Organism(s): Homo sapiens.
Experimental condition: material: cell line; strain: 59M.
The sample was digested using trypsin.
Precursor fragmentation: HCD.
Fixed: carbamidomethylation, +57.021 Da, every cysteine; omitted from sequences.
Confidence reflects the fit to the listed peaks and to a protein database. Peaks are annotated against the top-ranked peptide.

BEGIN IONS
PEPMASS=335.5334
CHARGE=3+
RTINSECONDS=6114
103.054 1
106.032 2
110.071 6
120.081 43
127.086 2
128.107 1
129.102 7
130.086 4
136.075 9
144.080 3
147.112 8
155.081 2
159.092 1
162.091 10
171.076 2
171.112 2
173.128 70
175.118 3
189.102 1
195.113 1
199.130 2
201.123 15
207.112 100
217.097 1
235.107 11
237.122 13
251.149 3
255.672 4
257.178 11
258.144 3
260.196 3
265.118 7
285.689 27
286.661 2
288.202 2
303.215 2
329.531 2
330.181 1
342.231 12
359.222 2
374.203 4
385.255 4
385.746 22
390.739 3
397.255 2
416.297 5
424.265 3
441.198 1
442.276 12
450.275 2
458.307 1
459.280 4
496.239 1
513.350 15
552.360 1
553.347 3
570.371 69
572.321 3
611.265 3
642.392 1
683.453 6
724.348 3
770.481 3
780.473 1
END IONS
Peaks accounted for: [(147.112, "y1"), (303.215, "y2"), (416.297, "y3"), (513.350, "y4"), (257.178, "y4^2"), (570.371, "y5"), (285.689, "y5^2"), (683.453, "y6"), (342.231, "y6^2"), (770.481, "y7"), (385.746, "y7^2"), (459.280, "y8^2"), (235.107, "b2"), (129.102, "y1-18"), (130.086, "y1-17"), (553.347, "y5-17"), (450.275, "y8-18^2"), (217.097, "b2-18"), (207.112, "a2"), (329.531, "p-18^3"), (127.086, "GP-28 internal"), (155.081, "GP internal"), (171.112, "LG internal"), (173.128, "SL-28 internal"), (201.123, "SL internal"), (258.144, "SLG internal"), (424.265, "GPLR internal"), (120.081, "immonium F")]
First choice: SFSLGPLRK 99%
Formula: C46H77N13O12
Explained intensity: 79%
Bonds covered: 8 of 8
Observed mass: 1003.578 Da